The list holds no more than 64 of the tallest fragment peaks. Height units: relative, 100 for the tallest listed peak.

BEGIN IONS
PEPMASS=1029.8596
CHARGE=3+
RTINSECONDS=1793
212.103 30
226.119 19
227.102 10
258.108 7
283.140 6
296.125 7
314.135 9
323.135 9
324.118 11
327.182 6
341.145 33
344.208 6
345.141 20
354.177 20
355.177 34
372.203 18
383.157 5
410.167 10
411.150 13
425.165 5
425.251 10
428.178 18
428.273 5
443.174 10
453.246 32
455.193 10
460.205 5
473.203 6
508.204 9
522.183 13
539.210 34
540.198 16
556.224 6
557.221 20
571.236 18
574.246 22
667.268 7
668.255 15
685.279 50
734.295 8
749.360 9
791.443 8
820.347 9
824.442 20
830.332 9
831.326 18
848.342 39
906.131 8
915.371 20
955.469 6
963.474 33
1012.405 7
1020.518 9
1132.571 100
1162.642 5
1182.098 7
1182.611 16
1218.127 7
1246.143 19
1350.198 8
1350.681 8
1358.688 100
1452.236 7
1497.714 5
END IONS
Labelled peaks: 428.273 [y3 +RPR], 963.474 [y18++], 1132.571 [y21++ +PQL], 1182.098 [y22++ +V], 1246.143 [y24++ +GA], 1358.688 [y26++ +PQ], 906.131 [y26+++], 372.203 [b2 +K[Carbamidomethyl]W], 824.442 [b7], 1162.642 [b10 +PQL], 355.177 [b2-NH3], 344.208 [a2], 283.140 [internal PQG], 354.177 [internal PQGA], 453.246 [internal PQGAV]
Sequence: K[Carbamidomethyl]WPQGAVPQLPPSAPATSEMTTTPERPR (0.30) or [Carbamidomethyl]-KWPQGAVPQLPPSAPATSEMTTTPERPR (0.10)
The peaks do not settle the modification site.
Measured neutral mass: 3086.557 Da

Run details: organism=Homo sapiens. Conditions of this sample: strain: HEK293T; material: cell lysate; genotype: overexpression of Flag-tagged CAD; treatment: HSV-1 infection. Cleaved with trypsin. The instrument in this experiment was Q Exactive; ions were fragmented by HCD.